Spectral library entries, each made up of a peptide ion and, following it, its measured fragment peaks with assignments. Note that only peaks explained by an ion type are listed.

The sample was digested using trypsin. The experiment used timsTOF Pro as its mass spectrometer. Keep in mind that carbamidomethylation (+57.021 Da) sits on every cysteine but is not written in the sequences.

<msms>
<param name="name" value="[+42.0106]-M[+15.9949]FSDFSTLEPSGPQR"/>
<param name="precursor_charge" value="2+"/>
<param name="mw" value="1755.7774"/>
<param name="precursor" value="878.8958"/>
<peak_mz>332.123 337.120 350.130 383.198 406.143 424.154 457.246 475.179 497.199 521.166 527.266 539.178 623.321 641.333 658.255 668.235 686.244 770.375 773.276 856.313 883.459 969.396 984.506 1071.537 1098.446</peak_mz>
<intensity>5 3 4 2 1 5 2 2 1 7 1 23 3 100 4 4 34 41 5 7 13 6 18 14 1</intensity>
<assignment>"internal FSD-H2O" "b(2)" "internal FSD" "y(3)-NH3" "b(3)-H2O" "b(3)" "y(4)" "b(4)-CH4SO" "internal FSDF" "b(4)-H2O" "y(10)-H2O++" "b(4)" "y(6)-H2O" "y(6)" "a(5)" "b(5)-H2O" "b(5)" "y(7)" "b(6)" "b(7)-H2O" "y(8)" "b(8)-H2O" "y(9)" "y(10)" "b(9)-H2O"</assignment>
</msms>
Conf.: near certain, 99%

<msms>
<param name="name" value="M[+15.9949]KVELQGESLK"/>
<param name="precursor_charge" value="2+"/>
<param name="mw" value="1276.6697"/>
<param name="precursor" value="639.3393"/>
<peak_mz>504.245 533.284 565.825 607.341 644.326 661.350 745.397 774.434 903.472 1000.487 1002.553 1277.677</peak_mz>
<intensity>9 14 11 19 9 25 6 27 46 6 58 100</intensity>
<assignment>"b(4)" "y(5)" "y(10)++" "precursor-CH4SO++" "y(6)-NH3" "y(6)" "b(6)" "y(7)" "y(8)" "b(9)-H2O" "y(9)" "precursor"</assignment>
</msms>
Conf.: near certain, 99%